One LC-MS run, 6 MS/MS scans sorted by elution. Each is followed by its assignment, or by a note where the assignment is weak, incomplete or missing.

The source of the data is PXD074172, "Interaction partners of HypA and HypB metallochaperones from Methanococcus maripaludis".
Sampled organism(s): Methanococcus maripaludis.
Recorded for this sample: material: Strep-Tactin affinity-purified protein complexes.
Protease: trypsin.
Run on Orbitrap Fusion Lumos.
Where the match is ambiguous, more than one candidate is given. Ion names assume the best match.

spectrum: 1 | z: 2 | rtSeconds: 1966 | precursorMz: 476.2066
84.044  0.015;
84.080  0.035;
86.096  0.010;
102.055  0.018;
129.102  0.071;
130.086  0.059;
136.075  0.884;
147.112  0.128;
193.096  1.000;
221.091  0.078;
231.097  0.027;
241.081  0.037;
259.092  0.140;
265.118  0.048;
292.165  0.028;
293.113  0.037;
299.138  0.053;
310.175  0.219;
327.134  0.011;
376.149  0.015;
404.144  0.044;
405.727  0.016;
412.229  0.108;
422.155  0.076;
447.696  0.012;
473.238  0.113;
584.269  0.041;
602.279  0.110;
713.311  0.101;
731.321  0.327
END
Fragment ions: 84.044 -> imm(E-H2O), 84.080 -> imm(K-NH3), 102.055 -> imm(E), 129.102 -> y1-H2O, 130.086 -> y1-NH3, 136.075 -> imm(Y), 147.112 -> y1, 193.096 -> a2, 221.091 -> b2, 231.097 -> int. EE-CO, 241.081 -> int. EE-H2O, 259.092 -> int. EE, 265.118 -> int. YE-CO, 292.165 -> y2-H2O, 293.113 -> int. YE, 299.138 -> int. YY-CO, 310.175 -> y2, 327.134 -> int. YY, 404.144 -> int. YEE-H2O, 422.155 -> int. YEE, 447.696 -> y6++, 473.238 -> y3, 584.269 -> y4-H2O, 602.279 -> y4, 713.311 -> y5-H2O, 731.321 -> y5
Best hit: GYEEYYK
Conf.: 0.99
Also possible: none
Chemical formula: C45H58N8O15
Protein match: H(2)/formate:CoB-CoM heterodisulfide,ferredoxin reductase subunit A (hdrA, Q6LWL2)

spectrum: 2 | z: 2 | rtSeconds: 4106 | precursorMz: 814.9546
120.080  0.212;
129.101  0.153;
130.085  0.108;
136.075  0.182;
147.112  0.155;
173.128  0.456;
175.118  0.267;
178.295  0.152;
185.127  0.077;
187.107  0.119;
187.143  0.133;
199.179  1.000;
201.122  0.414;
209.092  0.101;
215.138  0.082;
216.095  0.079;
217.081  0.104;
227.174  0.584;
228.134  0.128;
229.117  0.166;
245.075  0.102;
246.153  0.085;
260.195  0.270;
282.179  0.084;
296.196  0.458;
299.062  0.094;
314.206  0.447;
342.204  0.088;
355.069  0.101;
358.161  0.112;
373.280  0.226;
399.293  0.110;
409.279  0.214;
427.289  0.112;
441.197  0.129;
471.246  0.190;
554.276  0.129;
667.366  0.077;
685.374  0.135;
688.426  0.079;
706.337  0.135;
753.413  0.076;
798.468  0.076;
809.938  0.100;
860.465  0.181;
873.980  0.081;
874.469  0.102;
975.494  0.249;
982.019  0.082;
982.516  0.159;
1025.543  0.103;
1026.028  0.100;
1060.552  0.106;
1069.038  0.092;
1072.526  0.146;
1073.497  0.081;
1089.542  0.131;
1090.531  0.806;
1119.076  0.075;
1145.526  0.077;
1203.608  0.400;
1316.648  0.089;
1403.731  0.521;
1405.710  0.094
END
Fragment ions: 129.101 -> y1-H2O, 130.085 -> y1-NH3, 147.112 -> y1, 199.179 -> a2, 227.174 -> b2, 260.195 -> y2, 296.196 -> b3-H2O, 314.206 -> b3, 373.280 -> y3, 399.293 -> a4, 409.279 -> b4-H2O, 427.289 -> b4, 688.426 -> y6, 860.465 -> y8, 975.494 -> y9, 1089.542 -> y10
Best hit: IISLLNDGDESVILK
Conf.: 0.99
Also possible: none
Chemical formula: C72H125N17O25

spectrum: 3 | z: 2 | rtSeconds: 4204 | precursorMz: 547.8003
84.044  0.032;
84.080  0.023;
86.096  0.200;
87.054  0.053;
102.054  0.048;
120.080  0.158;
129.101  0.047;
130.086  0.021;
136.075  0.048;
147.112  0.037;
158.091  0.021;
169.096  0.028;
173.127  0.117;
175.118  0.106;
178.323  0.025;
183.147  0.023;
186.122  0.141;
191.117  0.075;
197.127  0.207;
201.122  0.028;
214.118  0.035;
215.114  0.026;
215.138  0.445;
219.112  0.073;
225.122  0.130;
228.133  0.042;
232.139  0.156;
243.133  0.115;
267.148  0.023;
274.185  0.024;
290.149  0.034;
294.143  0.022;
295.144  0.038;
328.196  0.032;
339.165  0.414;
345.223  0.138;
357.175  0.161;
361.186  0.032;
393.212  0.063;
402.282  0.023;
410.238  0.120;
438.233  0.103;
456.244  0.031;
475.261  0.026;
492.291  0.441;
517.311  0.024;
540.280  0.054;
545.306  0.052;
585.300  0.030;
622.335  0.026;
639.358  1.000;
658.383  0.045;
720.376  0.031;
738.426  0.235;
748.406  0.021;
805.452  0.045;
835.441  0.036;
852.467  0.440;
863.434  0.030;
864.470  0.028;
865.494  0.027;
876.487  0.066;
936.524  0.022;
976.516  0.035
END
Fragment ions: 84.044 -> imm(E-H2O), 86.096 -> imm(L/I), 87.054 -> imm(N), 102.054 -> a1, 120.080 -> imm(F), 158.091 -> y1-NH3, 175.118 -> y1, 186.122 -> int. NV-CO, 214.118 -> int. NV, 215.114 -> y2-NH3, 215.138 -> a2, 225.122 -> b2-H2O, 228.133 -> int. LN, 232.139 -> y2, 243.133 -> b2, 267.148 -> int. FF-CO, 295.144 -> int. FF, 328.196 -> y3-NH3, 339.165 -> b3-H2O, 345.223 -> y3, 357.175 -> b3, 361.186 -> int. NVF, 438.233 -> b4-H2O, 456.244 -> b4, 475.261 -> y4-NH3, 492.291 -> y4, 585.300 -> b5-H2O, 622.335 -> y5-NH3, 639.358 -> y5, 738.426 -> y6, 835.441 -> y7-NH3, 852.467 -> y7
Best hit: ELNVFFLGR
Conf.: 0.99
Also possible: none
Chemical formula: C52H79N13O13
Protein match: Iron-sulfur cluster carrier protein (MMP0704, Q6LZC5)

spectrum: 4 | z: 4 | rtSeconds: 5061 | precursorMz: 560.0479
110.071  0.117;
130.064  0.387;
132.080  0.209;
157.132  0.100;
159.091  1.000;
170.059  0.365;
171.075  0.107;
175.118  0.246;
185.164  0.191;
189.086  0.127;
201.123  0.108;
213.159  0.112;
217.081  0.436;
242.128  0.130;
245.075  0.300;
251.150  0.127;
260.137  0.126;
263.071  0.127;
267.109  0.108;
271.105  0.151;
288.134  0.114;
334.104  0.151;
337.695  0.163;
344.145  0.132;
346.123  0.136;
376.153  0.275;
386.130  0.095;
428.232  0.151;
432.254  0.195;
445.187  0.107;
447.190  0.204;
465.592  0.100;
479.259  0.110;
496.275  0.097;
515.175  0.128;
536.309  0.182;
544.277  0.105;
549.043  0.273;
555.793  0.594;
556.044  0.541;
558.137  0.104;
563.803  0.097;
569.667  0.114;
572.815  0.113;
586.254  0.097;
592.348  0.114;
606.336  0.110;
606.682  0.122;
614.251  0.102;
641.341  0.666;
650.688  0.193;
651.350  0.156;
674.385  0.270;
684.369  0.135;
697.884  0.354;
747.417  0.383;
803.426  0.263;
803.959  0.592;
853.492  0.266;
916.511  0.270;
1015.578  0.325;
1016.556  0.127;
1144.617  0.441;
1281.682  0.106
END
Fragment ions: 110.071 -> imm(H), 159.091 -> imm(W), 175.118 -> y1, 185.164 -> int. VL-CO, 189.086 -> int. TD-CO, 213.159 -> int. VL, 217.081 -> int. TD, 245.075 -> int. DE, 251.150 -> int. LH, 260.137 -> a2, 267.109 -> int. HE, 288.134 -> b2, 337.695 -> y5++, 344.145 -> int. DEV, 346.123 -> int. TDE, 432.254 -> y3, 465.592 -> y11+++, 479.259 -> int. VLHE, 536.309 -> y13+++, 544.277 -> y4-NH3, 555.793 -> parent-NH3++++, 556.044 -> parent-NH3++++ M+1, 563.803 -> y9-H2O++, 572.815 -> y9++, 641.341 -> y10++, 650.688 -> y16+++, 674.385 -> y5, 684.369 -> y17+++, 697.884 -> y11++, 747.417 -> y12++, 803.426 -> y6, 803.959 -> y13++, 853.492 -> y14++, 916.511 -> y7, 1015.578 -> y8, 1144.617 -> y9, 1281.682 -> y10
Best hit: WTDEVLVLHEVLEIEKER
Conf.: 0.99
Also possible: none
Chemical formula: C101H161N25O32

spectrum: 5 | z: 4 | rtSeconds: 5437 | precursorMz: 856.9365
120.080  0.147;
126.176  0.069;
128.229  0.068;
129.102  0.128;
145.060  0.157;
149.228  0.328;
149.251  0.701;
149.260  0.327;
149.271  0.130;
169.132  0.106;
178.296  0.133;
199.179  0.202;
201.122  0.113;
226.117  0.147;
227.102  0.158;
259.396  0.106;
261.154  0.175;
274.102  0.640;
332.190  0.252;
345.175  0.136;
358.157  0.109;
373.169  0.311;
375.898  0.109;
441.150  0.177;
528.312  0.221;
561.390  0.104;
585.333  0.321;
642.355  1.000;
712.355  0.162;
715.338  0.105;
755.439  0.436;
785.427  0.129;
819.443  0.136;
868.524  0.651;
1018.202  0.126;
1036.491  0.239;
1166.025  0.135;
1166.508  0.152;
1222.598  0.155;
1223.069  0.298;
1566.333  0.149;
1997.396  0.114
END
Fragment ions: 129.102 -> y1-H2O, 145.060 -> b2, 227.102 -> int. PE, 261.154 -> y2, 274.102 -> b3, 332.190 -> y3, 345.175 -> a4, 358.157 -> int. ELD, 373.169 -> b4, 528.312 -> y5, 585.333 -> y6, 642.355 -> y7, 712.355 -> b7, 755.439 -> y8, 868.524 -> y9, 1018.202 -> y28+++, 1166.025 -> b21++
Best hit: SGEVPEILM(+15.99)DSEIELDEADKNLILIGGPVANK
Conf.: 0.45
Also possible: SGEVPEIIM(+15.99)DSEIELDEADKNLILIGGPVANK 0.45

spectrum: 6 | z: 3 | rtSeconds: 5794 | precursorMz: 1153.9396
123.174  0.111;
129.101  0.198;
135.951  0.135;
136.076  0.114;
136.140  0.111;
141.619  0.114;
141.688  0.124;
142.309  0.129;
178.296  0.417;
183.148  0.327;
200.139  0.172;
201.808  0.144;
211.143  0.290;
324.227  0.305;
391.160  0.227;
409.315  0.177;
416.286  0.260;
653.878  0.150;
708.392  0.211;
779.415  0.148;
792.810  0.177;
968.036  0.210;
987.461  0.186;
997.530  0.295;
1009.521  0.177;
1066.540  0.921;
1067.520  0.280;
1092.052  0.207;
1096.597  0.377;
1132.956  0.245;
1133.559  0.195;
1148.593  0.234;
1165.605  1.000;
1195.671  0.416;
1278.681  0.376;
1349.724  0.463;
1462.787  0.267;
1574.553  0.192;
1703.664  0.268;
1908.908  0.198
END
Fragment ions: 129.101 -> y1-H2O, 136.076 -> imm(Y), 183.148 -> a2, 211.143 -> b2, 324.227 -> b3, 416.286 -> y4, 653.878 -> b12-NH3++, 708.392 -> y6, 779.415 -> y7, 997.530 -> b9, 1009.521 -> y9, 1066.540 -> y10, 1096.597 -> b10, 1148.593 -> y11-NH3, 1165.605 -> y11, 1195.671 -> b11, 1278.681 -> y12, 1349.724 -> y13, 1462.787 -> y14, 1908.908 -> y18
Best hit: IPLLGQEM(+15.99)VVVKLDTDDDLAIVGTEAYEGVIK
Conf.: 0.90
Also possible: none
Chemical formula: C154H255N35O52S
Protein match: S-layer protein (slp, Q6M088)